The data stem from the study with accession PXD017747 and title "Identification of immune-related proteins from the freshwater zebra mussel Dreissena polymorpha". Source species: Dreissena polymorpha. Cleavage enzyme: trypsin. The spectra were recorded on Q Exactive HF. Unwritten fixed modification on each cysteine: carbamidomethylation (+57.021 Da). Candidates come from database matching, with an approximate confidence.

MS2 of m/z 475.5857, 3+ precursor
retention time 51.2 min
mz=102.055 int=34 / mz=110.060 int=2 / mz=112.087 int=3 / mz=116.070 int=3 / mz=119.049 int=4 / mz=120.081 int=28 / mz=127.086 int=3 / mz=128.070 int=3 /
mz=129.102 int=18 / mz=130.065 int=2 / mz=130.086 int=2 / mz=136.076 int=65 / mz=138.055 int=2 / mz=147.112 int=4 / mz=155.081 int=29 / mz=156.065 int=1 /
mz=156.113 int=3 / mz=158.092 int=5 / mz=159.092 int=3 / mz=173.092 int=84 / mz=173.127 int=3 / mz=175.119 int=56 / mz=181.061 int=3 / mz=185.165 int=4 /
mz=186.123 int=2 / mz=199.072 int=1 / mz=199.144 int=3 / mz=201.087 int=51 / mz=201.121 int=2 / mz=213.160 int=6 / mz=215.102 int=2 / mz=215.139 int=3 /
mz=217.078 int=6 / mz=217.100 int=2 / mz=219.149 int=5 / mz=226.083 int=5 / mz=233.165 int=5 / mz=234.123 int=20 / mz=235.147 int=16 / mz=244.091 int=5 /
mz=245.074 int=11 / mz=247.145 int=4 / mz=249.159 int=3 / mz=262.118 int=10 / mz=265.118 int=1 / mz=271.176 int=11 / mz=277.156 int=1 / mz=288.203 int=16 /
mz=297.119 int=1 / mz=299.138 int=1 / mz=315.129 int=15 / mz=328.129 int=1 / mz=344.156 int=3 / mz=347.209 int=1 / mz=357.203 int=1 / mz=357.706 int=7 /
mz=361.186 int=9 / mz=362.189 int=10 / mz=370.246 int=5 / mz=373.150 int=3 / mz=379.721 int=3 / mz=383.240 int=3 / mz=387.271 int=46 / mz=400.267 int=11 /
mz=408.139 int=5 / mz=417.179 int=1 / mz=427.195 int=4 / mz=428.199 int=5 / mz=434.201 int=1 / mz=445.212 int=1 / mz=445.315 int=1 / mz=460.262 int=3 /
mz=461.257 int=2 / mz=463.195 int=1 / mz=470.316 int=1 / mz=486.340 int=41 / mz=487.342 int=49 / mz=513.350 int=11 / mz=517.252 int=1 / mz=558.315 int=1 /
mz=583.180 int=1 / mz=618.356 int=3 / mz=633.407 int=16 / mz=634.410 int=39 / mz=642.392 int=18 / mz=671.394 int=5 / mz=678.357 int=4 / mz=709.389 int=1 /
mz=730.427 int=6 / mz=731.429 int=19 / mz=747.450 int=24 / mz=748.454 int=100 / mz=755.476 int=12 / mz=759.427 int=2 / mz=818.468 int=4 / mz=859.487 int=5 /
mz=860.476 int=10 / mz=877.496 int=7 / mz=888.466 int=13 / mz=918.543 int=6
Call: YVDEYLELPKR
Reliability: 99%
Modifications: none; Molecular formula: C66H101N15O20; Backbone bonds with an ion: 6 of 10; Measured neutral mass: 1423.735 Da; Order not shown by the fragments: Y1-E4, P9-K10
Fragment annotation: {"E immonium": 102.055, "R-NH3 immonium": 112.087, "Y immonium": 136.076, "y1-NH3": 158.092, "y1": 175.119, "a2": 235.147, "y3-NH3": 383.240, "y3": 400.267, "y4": 513.350, "y5": 642.392, "y6": 755.476, "y7": 918.543}
Likely also present: AENFVVLR, charge 2, m/z 474.27; its peaks: b2 201.087, y2 288.203, b3 315.129, y3 387.271, y4 486.340, y5 633.407, y6 747.450